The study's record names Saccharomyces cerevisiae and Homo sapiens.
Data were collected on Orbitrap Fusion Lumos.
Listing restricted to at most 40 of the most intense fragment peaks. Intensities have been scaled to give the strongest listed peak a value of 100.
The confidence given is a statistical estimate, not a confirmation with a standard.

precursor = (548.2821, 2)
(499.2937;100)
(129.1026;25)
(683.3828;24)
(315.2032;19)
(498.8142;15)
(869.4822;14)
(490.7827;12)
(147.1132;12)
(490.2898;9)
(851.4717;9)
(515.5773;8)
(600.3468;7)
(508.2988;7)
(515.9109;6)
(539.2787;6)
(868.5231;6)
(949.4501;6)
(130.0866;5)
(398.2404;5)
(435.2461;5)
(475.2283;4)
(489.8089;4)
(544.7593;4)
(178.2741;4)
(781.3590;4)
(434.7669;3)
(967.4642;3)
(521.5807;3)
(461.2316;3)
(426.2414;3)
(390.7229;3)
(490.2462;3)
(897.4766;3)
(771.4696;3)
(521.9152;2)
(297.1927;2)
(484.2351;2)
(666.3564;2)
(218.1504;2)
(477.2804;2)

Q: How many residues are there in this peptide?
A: 9 amino acid residues.

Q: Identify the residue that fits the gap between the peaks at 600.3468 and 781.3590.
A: Subtraction gives 181.0122, which matches the residue mass of threonine (T) with phosphorylation (181.0140).

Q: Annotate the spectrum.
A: 147.1132 [y1], 218.1504 [y2], 315.2032 [y3], 967.4642 [y8], 484.2351 [y8^2], 600.3468 [b5], 781.3590 [b6], 949.4501 [b8], 475.2283 [b8^2], 129.1026 [y1-H2O], 130.0866 [y1-NH3], 297.1927 [y3-H2O], 398.2404 [y4-H3PO4], 869.4822 [y8-H3PO4], 435.2461 [y8-H3PO4^2], 683.3828 [b6-H3PO4], 390.7229 [b7-H3PO4^2], 851.4717 [b8-H3PO4], 426.2414 [b8-H3PO4^2], 499.2937 [p-H3PO4^2], 539.2787 [p-H2O^2]

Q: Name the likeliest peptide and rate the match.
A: {"KSIRDT[Phospho]PAK": "almost certain, 99%"}